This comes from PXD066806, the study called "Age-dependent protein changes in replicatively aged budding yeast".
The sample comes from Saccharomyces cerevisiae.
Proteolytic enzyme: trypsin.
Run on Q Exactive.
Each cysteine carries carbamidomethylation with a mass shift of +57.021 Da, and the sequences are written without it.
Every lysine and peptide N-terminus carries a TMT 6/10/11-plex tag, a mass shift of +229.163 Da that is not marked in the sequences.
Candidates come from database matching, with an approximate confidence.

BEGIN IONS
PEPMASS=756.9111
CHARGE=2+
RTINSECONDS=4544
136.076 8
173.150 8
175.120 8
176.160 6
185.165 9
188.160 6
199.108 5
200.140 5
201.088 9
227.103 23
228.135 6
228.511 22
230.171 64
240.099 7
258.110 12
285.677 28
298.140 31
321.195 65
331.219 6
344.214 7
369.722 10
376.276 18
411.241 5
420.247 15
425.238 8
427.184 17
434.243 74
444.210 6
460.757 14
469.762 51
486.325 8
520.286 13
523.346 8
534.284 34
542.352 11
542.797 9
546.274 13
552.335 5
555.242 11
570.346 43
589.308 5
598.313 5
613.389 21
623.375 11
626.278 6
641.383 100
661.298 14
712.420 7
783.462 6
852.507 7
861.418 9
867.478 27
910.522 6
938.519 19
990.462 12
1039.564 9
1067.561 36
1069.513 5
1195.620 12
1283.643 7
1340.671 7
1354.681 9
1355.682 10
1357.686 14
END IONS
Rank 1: NSDDSLEFK [probable]
Modified residues: only the fixed ones | Monoisotopic mass: 1511.7873 Da | Error: +13.4 ppm | Explained intensity: 14% | Bonds covered: 6 of 8 | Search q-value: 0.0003 | From protein: ER-retained PMA1-suppressing protein 1 (EPS1, P40557) | Position in protein: 190-198 | Order taken from the database: S2-D3, S5-L6
Fragment matches: intact tag 230.171 | b1 344.214 | y1 376.276 | y2 523.346 | b3 546.274 | b4 661.298 | y5 852.507 | b6 861.418 | b7 990.462